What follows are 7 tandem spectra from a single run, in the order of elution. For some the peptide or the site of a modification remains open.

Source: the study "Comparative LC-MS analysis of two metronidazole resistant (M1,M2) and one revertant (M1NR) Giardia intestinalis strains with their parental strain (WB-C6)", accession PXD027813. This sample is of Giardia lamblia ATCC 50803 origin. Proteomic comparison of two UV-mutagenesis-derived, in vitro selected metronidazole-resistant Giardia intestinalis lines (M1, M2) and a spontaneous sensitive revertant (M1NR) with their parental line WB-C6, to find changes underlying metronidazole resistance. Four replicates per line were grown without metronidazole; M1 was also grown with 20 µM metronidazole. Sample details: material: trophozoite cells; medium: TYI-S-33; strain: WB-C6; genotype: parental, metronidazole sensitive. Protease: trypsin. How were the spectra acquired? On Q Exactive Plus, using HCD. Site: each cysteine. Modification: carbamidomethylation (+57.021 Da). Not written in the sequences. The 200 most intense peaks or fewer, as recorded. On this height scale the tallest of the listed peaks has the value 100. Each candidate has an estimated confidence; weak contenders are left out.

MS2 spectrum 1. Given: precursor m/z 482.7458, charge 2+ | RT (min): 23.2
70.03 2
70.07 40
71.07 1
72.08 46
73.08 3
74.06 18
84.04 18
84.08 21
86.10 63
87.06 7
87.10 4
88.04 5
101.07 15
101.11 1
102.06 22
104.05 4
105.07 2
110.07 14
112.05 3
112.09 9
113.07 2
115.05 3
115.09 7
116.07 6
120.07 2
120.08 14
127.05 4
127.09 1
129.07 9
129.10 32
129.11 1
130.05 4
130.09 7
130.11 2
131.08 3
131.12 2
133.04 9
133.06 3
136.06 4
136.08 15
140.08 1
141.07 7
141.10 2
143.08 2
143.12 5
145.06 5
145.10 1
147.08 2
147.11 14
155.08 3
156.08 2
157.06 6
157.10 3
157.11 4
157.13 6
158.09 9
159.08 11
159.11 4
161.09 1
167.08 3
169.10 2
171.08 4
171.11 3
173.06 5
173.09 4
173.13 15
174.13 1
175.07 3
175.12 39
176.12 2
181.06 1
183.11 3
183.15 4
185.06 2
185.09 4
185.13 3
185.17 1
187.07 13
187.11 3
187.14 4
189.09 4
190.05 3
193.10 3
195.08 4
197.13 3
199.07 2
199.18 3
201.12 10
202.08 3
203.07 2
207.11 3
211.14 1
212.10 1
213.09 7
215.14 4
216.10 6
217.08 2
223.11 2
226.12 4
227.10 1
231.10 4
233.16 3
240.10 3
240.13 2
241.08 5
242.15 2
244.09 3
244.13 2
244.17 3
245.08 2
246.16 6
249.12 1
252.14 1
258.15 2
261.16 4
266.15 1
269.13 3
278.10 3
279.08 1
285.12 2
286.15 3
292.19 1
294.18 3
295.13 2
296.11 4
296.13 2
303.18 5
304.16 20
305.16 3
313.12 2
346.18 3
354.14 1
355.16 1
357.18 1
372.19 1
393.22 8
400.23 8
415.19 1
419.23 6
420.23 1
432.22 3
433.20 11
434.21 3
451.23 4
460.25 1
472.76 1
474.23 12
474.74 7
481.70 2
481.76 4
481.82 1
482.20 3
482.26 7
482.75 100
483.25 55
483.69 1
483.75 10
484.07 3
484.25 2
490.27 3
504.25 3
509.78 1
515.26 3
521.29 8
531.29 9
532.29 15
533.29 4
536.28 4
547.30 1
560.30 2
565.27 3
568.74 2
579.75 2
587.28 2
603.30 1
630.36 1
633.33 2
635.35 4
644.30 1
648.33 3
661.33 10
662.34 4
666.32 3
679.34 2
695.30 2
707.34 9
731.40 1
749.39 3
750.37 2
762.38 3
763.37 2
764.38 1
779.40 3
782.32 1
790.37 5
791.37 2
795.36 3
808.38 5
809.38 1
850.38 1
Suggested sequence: RIFDEER, highly likely, 95%
Mods: none
Backbone bonds with an ion: 5 of 6
Source protein: Coiled-coil protein (GL50803_0011867, A8BC51)
Fragment ions:
175.12,y1
304.16,y2
433.20,y3
695.30,y5
808.38,y6
532.29,b4
661.33,b5
790.37,b6
157.11,y1-H2O
158.09,y1-NH3
286.15,y2-H2O
415.19,y3-H2O
400.23,b3-NH3
515.26,b4-NH3
644.30,b5-NH3
129.11,a1
762.38,a6
474.23,prec-NH3++
482.75,prec++
84.04,imm(E-H2O)
86.10,imm(L/I)
88.04,imm(D)
102.06,imm(E)
112.09,imm(R-NH3)
120.08,imm(F)
87.10,imm(L/I) M+1
176.12,y1 M+1
305.16,y2 M+1
434.21,y3 M+1
474.74,prec-NH3++ M+1
483.25,prec++ M+1
483.75,prec++ M+2
484.25,prec++ M+3
533.29,b4 M+1
662.34,b5 M+1
791.37,b6 M+1
809.38,y6 M+1
Likely interfering peptide: KIQNTETVVEQR (3+, m/z 482.26): y2 303.18, y3 432.22, y4 531.29, y5 630.36, y6 731.40

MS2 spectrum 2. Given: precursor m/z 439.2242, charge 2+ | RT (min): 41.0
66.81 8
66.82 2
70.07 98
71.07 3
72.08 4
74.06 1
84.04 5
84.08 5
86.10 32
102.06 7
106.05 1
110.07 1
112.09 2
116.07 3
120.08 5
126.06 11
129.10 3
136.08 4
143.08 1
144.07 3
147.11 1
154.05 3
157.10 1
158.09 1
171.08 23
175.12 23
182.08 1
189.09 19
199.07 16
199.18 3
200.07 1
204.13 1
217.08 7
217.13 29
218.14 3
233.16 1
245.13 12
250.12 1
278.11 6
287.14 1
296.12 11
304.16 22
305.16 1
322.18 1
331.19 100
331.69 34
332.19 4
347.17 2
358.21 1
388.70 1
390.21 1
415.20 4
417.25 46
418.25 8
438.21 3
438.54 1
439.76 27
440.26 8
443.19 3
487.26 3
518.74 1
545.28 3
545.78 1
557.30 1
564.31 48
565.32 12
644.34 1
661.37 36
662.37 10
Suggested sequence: ESPFLER, almost certain, 99%
Mods: none
Backbone bonds with an ion: 5 of 6
Source protein: Heat shock protein 90 (GL50803_0098054, A0A644F9H9)
Fragment ions:
175.12,y1
304.16,y2
417.25,y3
564.31,y4
661.37,y5
331.19,y5++
217.08,b2
158.09,y1-NH3
287.14,y2-NH3
644.34,y5-NH3
322.18,y5-H2O++
199.07,b2-H2O
296.12,b3-H2O
443.19,b4-H2O
102.06,a1
189.09,a2
217.13,int PF-CO
245.13,int PF
358.21,int PFL
70.07,imm(P)
84.04,imm(E-H2O)
86.10,imm(L/I)
112.09,imm(R-NH3)
120.08,imm(F)
71.07,imm(P) M+1
200.07,b2-H2O M+1
218.14,int PF-CO M+1
305.16,y2 M+1
331.69,y5++ M+1
332.19,y5++ M+2
418.25,y3 M+1
565.32,y4 M+1
662.37,y5 M+1

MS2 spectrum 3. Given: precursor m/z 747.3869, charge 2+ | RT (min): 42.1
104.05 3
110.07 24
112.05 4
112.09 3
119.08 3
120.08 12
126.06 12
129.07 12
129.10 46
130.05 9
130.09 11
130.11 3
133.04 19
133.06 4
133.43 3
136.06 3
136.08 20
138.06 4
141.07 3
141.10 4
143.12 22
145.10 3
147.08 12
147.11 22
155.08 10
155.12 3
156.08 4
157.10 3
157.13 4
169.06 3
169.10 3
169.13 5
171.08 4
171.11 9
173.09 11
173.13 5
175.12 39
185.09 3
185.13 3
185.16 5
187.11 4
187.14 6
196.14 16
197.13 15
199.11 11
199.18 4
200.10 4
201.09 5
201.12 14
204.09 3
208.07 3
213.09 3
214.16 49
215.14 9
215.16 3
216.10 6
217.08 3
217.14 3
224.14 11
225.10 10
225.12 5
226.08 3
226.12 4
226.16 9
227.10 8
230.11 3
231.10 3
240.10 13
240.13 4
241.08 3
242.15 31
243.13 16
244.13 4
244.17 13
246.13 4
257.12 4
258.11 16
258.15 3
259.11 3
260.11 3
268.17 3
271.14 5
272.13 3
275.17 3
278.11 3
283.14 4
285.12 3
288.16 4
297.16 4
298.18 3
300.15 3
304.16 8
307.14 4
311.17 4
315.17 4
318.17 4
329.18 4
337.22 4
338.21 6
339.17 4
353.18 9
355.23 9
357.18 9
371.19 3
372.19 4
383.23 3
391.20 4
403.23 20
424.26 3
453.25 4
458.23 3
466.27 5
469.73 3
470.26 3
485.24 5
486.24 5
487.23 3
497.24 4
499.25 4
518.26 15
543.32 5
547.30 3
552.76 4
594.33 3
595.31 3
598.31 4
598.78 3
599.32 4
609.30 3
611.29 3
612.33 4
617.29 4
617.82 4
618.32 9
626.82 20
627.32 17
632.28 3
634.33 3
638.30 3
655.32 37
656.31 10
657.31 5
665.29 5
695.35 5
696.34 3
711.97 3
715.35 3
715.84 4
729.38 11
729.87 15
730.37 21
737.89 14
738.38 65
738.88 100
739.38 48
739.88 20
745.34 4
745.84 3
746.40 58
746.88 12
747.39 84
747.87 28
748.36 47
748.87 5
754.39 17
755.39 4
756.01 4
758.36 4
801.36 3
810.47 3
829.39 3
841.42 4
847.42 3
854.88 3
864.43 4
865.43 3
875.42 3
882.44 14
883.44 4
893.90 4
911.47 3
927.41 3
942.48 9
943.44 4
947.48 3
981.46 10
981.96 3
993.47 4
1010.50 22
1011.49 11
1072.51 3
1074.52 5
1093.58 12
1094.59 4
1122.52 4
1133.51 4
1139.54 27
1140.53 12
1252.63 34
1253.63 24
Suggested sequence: QILEQQVHDVER, almost certain, 99%
Mods: none
Backbone bonds with an ion: 10 of 11
Source protein: Coiled-coil protein (GL50803_0017574, A8BAA6)
Fragment ions:
175.12,y1
304.16,y2
403.23,y3
518.26,y4
655.32,y5
754.39,y6
882.44,y7
1010.50,y8
1139.54,y9
1252.63,y10
626.82,y10++
242.15,b2
355.23,b3
612.33,b5
638.30,y5-NH3
864.43,y7-H2O
993.47,y8-NH3
497.24,y8-NH3++
1122.52,y9-NH3
617.82,y10-H2O++
224.14,b2-H2O
225.12,b2-NH3
337.22,b3-H2O
338.21,b3-NH3
466.27,b4-H2O
594.33,b5-H2O
595.31,b5-NH3
1074.52,b9-NH3
214.16,a2
738.38,prec-H2O++
738.88,prec-NH3++
747.39,prec++
215.14,int LE-CO
230.11,int EQ-CO
240.10,int EQ-H2O
243.13,int LE
257.12,int QQ
258.11,int EQ
353.18,int LEQ-H2O
371.19,int LEQ
499.25,int LEQQ
110.07,imm(H)
112.09,imm(R-NH3)
215.16,a2 M+1
259.11,int EQ M+1
627.32,y10++ M+1
739.38,prec-NH3++ M+1
739.88,prec-NH3++ M+2
755.39,y6 M+1
865.43,y7-H2O M+1
883.44,y7 M+1
1253.63,y10 M+1

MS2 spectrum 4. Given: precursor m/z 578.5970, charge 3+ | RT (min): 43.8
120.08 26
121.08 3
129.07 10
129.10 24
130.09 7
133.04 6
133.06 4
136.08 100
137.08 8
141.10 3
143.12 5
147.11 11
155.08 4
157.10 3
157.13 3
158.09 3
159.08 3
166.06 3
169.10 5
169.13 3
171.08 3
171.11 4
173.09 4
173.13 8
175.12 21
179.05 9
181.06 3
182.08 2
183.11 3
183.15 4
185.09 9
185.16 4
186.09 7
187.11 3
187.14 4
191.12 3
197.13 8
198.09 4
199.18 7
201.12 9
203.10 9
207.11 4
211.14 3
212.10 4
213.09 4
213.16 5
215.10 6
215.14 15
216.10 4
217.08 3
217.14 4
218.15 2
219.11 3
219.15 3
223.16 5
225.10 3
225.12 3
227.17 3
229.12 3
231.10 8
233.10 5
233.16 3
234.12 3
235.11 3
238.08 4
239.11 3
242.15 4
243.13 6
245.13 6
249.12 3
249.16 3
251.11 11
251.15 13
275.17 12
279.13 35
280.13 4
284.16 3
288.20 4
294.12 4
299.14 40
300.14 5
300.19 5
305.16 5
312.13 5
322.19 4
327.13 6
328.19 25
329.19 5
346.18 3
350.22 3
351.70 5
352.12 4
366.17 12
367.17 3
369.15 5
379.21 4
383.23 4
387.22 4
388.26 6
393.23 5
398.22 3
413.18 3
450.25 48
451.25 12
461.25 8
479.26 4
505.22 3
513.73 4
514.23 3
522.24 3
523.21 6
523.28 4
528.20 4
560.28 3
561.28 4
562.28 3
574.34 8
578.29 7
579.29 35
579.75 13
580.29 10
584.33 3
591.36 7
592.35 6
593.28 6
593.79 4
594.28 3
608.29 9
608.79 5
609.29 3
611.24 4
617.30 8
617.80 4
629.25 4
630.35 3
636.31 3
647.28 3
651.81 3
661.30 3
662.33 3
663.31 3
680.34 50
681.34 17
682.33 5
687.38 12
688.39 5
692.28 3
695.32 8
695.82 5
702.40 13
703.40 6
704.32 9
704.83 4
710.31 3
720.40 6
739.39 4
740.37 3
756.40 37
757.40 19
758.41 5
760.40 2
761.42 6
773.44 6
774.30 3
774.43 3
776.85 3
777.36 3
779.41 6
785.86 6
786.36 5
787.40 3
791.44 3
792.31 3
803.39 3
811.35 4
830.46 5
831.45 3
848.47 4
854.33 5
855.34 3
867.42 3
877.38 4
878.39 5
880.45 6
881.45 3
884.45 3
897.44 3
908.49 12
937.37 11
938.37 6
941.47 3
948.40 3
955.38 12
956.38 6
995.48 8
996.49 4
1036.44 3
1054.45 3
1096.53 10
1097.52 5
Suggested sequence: YYSSHTDTVTEGAFR, almost certain, 99%
Mods: none
Backbone bonds with an ion: 12 of 14
Source protein: Uncharacterized protein (GL50803_009427, A8B3I9)
Fragment ions:
175.12,y1
322.19,y2
393.23,y3
450.25,y4
680.34,y6
779.41,y7
880.45,y8
995.48,y9
1096.53,y10
617.30,y11++
704.32,y13++
785.86,y14++
327.13,b2
854.33,b7
955.38,b8
1054.45,b9
158.09,y1-NH3
305.16,y2-NH3
561.28,y5-H2O
662.33,y6-H2O
663.31,y6-NH3
608.29,y11-H2O++
651.81,y12-H2O++
695.32,y13-H2O++
776.85,y14-H2O++
937.37,b8-H2O
1036.44,b9-H2O
299.14,a2
129.07,int GA
173.13,int TV-CO
183.11,int TV-H2O
191.12,int AF-CO
201.12,int TV
203.10,int TE-CO
213.09,int TE-H2O
217.08,int TD
219.11,int AF
225.10,int SH
231.10,int TE
239.11,int HT
294.12,int SSH-H2O
312.13,int SSH
413.18,int SSHT
120.08,imm(F)
136.08,imm(Y)
121.08,imm(F) M+1
137.08,imm(Y) M+1
300.14,a2 M+1
451.25,y4 M+1
562.28,y5-H2O M+1
608.79,y11-H2O++ M+1
617.80,y11++ M+1
681.34,y6 M+1
695.82,y13-H2O++ M+1
704.83,y13++ M+1
777.36,y14-H2O++ M+1
786.36,y14++ M+1
938.37,b8-H2O M+1
956.38,b8 M+1
996.49,y9 M+1
1097.52,y10 M+1

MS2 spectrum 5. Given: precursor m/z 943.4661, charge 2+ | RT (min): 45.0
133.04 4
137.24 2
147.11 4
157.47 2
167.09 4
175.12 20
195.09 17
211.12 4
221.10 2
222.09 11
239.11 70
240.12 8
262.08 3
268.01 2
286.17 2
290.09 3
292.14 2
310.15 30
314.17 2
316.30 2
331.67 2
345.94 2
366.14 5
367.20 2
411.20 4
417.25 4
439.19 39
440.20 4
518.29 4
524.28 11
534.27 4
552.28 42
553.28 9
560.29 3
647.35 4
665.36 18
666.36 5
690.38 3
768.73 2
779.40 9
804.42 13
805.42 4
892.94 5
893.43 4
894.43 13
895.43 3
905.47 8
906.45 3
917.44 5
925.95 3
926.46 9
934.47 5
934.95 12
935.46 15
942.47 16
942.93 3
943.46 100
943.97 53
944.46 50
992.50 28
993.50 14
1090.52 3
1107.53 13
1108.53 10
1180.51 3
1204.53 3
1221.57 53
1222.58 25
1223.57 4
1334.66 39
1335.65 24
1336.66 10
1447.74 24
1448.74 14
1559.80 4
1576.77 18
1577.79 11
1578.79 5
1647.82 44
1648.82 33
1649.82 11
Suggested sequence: THAELLNDSTGGTATIER, almost certain, 99%
Mods: none
Backbone bonds with an ion: 14 of 17
Source protein: Uncharacterized protein (GL50803_0010778, A8BJK2)
Fragment ions:
175.12,y1
417.25,y3
518.29,y4
690.38,y6
804.42,y8
905.47,y9
992.50,y10
1107.53,y11
1221.57,y12
1334.66,y13
1447.74,y14
1576.77,y15
1647.82,y16
892.94,y17++
239.11,b2
310.15,b3
439.19,b4
552.28,b5
665.36,b6
779.40,b7
894.43,b8
221.10,b2-H2O
292.14,b3-H2O
534.27,b5-H2O
647.35,b6-H2O
211.12,a2
411.20,a4
524.28,a5
934.47,prec-H2O++
934.95,prec-NH3++
943.46,prec++
286.17,int ATI
314.17,int AEL
240.12,b2 M+1
440.20,b4 M+1
553.28,b5 M+1
666.36,b6 M+1
895.43,b8 M+1
935.46,prec-NH3++ M+1
943.97,prec++ M+1
993.50,y10 M+1
1108.53,y11 M+1
1222.58,y12 M+1
1335.65,y13 M+1
1336.66,y13 M+2
1448.74,y14 M+1
1648.82,y16 M+1
1649.82,y16 M+2

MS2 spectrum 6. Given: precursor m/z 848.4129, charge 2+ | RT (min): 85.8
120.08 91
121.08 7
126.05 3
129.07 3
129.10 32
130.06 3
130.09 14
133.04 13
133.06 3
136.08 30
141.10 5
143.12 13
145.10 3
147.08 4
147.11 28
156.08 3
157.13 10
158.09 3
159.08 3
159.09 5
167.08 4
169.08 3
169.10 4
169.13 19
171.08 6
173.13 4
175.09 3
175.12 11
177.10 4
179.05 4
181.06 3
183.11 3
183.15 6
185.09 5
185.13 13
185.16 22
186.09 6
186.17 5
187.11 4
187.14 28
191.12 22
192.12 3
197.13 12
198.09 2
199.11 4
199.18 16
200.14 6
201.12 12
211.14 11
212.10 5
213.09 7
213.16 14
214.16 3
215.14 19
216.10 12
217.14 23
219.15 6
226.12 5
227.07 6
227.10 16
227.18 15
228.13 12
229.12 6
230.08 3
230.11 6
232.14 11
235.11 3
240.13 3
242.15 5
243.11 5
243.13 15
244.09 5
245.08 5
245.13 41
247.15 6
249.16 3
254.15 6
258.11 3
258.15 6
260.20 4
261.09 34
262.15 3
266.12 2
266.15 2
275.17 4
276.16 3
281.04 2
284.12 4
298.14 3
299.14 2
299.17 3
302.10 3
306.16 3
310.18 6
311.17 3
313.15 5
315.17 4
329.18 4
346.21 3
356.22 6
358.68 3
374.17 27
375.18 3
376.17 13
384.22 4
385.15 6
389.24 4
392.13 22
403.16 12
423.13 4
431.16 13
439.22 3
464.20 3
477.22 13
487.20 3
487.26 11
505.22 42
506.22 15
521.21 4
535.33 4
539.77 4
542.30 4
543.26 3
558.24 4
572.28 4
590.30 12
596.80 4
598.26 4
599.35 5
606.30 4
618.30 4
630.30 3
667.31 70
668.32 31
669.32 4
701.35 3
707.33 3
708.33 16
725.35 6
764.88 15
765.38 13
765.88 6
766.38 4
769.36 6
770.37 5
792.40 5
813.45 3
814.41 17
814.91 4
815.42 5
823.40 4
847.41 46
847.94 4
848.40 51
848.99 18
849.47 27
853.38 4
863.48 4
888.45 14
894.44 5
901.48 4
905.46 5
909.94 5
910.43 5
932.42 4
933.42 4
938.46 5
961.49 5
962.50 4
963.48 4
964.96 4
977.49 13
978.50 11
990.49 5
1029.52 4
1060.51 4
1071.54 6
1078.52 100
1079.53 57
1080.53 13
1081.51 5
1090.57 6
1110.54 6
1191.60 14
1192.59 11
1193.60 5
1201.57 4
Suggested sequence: LMMEIPSAGVPMEYK, almost certain, 99%
Mods: none
Backbone bonds with an ion: 10 of 14
Source protein: Coiled-coil protein (GL50803_0011867, A8BC51)
Fragment ions:
147.11,y1
310.18,y2
439.22,y3
667.31,y5
823.40,y7
894.44,y8
1078.52,y10
539.77,y10++
1191.60,y11
245.13,b2
376.17,b3
505.22,b4
618.30,b5
1029.52,b10
129.10,y1-H2O
130.09,y1-NH3
1060.51,y10-H2O
217.14,a2
477.22,a4
590.30,a5
198.09,int SAG-H2O
216.10,int SAG
228.13,int AGV
254.15,int GVP
313.15,int PSAG
315.17,int SAGV
374.17,int MEI
392.13,int MME
521.21,int PMEY
136.08,imm(Y)
506.22,b4 M+1
668.32,y5 M+1
669.32,y5 M+2
1079.53,y10 M+1
1080.53,y10 M+2

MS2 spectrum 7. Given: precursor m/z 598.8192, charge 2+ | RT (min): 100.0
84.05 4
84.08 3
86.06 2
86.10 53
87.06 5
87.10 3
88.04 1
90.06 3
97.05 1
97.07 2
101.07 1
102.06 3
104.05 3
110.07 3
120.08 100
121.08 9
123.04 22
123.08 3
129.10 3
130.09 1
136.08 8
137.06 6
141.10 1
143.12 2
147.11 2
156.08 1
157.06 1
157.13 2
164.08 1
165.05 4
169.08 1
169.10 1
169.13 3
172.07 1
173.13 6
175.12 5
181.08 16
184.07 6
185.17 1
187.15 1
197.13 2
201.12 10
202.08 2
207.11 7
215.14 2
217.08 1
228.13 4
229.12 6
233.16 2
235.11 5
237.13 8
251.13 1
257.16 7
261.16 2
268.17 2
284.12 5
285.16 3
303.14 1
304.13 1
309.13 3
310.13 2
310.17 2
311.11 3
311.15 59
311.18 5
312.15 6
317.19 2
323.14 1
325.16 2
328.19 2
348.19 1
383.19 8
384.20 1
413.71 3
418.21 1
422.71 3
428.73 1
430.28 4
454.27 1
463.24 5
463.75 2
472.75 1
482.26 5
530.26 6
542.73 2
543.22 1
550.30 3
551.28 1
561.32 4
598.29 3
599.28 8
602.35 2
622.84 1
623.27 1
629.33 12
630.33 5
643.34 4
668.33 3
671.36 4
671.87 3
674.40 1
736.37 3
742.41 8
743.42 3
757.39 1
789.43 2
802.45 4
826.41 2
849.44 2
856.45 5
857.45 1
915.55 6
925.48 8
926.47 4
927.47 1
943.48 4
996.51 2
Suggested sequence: SLFLLDEFGR, about even, 55%
Fragment ions:
175.12,y1
623.27,y5
736.37,y6
849.44,y7
996.51,y8
201.12,b2
348.19,b3
671.36,b6-H2O
173.13,a2
84.05,imm(E-H2O)
86.10,imm(L/I)
88.04,imm(D)
102.06,imm(E)
120.08,imm(F)
87.10,imm(L/I) M+1
121.08,imm(F) M+1
Likely interfering peptide: DIVQPPSGLTDLMIAAR (3+, m/z 599.66): b2 229.12, y3 317.19, b3 328.19, y4 430.28, y5 561.32, y6 674.40